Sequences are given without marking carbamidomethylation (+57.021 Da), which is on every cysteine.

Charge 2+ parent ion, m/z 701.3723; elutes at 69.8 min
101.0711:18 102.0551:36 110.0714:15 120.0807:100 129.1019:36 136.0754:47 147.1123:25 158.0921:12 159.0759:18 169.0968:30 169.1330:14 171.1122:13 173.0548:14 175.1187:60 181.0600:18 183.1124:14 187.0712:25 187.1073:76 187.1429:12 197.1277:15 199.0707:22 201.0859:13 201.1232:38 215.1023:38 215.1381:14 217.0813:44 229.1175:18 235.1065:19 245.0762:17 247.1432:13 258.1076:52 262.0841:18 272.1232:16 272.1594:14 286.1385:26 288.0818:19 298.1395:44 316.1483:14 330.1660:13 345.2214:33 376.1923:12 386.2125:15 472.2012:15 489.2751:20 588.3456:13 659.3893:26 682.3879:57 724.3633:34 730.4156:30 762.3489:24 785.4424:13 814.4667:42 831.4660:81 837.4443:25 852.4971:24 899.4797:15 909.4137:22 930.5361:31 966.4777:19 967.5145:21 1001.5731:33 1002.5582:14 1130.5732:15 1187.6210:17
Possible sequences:
  DVGEAVTAAVLSNR [99%]
Modified residues: none
Chemical formula: C58H100N18O22
Share of listed intensity explained: 36%
Cleavages seen: 11 of 13
From protein: Ketosynthase family 3 (KS3) domain-containing protein (PANT1444_LOCUS18837, A0A7S0NDG9)
Protein's organism: Phaeocystis antarctica
Measured neutral mass: 1400.730 Da
Order taken from the database: D1-V2, S12-N13
Peak assignments: y8 at 831.4660 | a2 at 187.1073 | y1 at 175.1187 | int(GEA) at 258.1076 | b2 at 215.1023 | immonium E at 102.0551 | y10 at 1001.5731 | y9 at 930.5361 | y7 at 730.4156 | y6 at 659.3893 | int(VGE) at 286.1385 | y4 at 489.2751 | y12 at 1187.6210 | b3 at 272.1232 | b5 at 472.2012 | int(AVT) at 272.1594 | y5 at 588.3456 | y3 at 376.1923 | y1-NH3 at 158.0921

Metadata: Taxonomy: Phaeocystis antarctica. Enzymatic digestion was performed using trypsin. Instrument used: Q Exactive.